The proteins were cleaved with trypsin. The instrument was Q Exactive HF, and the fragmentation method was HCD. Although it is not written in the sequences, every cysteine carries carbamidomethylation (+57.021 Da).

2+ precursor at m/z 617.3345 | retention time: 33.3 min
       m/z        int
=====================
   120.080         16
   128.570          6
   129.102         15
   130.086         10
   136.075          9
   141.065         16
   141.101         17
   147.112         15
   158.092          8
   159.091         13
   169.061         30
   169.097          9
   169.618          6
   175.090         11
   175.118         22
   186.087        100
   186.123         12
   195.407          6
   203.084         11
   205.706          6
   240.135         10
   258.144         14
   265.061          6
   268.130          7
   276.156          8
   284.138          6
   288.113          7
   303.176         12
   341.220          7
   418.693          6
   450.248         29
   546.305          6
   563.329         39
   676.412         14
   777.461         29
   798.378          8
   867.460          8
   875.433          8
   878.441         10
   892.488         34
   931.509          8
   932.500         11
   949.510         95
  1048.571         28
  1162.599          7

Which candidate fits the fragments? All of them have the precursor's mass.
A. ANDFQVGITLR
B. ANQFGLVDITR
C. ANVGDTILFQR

It's C: ANVGDTILFQR.

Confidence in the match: very high
Fragment ions: 175.118 (y1) | 303.176 (y2) | 450.248 (y3) | 563.329 (y4) | 676.412 (y5) | 777.461 (y6) | 892.488 (y7) | 949.510 (y8) | 1048.571 (y9) | 186.087 (b2) | 546.305 (y4-NH3) | 169.061 (b2-NH3) | 268.130 (b3-NH3) | 158.092 (a2) | 120.080 (imm. F)